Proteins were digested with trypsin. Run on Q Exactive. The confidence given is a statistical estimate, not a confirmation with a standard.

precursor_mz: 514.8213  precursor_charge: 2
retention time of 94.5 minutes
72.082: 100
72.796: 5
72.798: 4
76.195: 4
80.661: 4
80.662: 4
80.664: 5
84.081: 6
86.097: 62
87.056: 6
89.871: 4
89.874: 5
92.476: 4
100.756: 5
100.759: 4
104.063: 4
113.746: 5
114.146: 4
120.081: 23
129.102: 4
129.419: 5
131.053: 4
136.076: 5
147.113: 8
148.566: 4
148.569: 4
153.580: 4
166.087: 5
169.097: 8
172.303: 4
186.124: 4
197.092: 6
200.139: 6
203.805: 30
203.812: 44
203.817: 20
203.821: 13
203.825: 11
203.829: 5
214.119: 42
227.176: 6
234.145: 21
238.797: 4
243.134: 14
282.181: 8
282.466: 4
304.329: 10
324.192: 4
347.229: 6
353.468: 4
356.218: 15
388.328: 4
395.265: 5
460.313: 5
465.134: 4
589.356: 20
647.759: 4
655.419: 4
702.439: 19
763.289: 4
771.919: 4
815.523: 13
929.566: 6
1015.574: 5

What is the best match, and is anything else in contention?
1) VNLLELLSK (almost certain)

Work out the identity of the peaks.
| m/z | ion |
|---|---|
| 72.082 | imm. V |
| 86.097 | imm. L/I |
| 214.119 | b2 |
| 234.145 | y2 |
| 589.356 | y5 |
| 702.439 | y6 |
| 356.218 | int. LLE |
| 243.134 | int. LE |
| 815.523 | y7 |
| 147.113 | y1 |
| 197.092 | b2-17 |
| 347.229 | y3 |
| 929.566 | y8 |
| 84.081 | imm. K-17 |
| 87.056 | imm. N |
| 227.176 | int. LL |
| 460.313 | y4 |
| 129.102 | y1-18 |
| 186.124 | a2 |

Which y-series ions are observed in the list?
y1, y2, y3, y4, y5, y6, y7 and y8.

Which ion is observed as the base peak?
The ion observed at m/z 72.082 is imm. V. It represents the immonium ion of valine.